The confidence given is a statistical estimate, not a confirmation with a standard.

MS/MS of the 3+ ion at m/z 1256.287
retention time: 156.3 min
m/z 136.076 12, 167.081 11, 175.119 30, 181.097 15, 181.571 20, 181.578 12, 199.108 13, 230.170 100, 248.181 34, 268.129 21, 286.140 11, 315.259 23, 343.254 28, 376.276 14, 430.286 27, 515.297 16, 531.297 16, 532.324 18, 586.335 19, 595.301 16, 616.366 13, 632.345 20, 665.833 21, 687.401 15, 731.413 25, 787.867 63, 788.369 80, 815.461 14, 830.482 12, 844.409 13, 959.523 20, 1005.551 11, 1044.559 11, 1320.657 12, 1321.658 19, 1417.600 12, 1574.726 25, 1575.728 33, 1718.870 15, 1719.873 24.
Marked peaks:
ion	m/z
whole tag	230.170
b11²⁺ iso1	788.369
b11²⁺	787.867
b11 iso1	1575.728
y1	175.119
b1	343.254
b2	430.286
b11	1574.726
y15-CH4SO iso1	1719.873
a1	315.259
b9²⁺	665.833
int. PST-H2O	268.129
y4	532.324
y4-NH3	515.297
y15-CH4SO	1718.870
b4	687.401
b5	815.461
b3	616.366
b12²⁺	844.409
imm(Y)	136.076
y11-CH4SO	1320.657
int. PST	286.140
y8-CH4SO	1005.551
Candidates, best first:
#1 (tmt)-LSWAQERDDEDIPTVPSTLGEELM(ox)YNPFLR (fairly confident)
Modifications: a TMT 6/10/11-plex tag on the N-terminus and oxidation on M24 | Molecular formula: C164[13C]4H257N40[15N]O55S | Observed mass: 3765.839 Da | Residues the ladder does not order: E6-D9, E10-D11, P13-N26, P27-L29

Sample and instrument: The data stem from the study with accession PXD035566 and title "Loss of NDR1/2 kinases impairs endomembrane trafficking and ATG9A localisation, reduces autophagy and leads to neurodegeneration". The sample under study is from Mus musculus. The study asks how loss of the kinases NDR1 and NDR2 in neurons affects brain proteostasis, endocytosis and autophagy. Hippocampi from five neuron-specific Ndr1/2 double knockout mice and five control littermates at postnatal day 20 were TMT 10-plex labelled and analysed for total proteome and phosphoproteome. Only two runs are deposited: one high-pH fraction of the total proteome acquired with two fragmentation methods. Conditions of this sample: strain: C57BL/6J background; material: hippocampus; time: postnatal day 20; extract: total proteome (phospho-enrichment flow-through), high-pH reversed-phase fraction; tmt mix: 5 control and 5 Ndr1/2 double knockout hippocampi; fraction: high-pH fraction 4. Proteolytic enzyme: trypsin. MS/MS on Orbitrap Eclipse, fragmentation by HCD.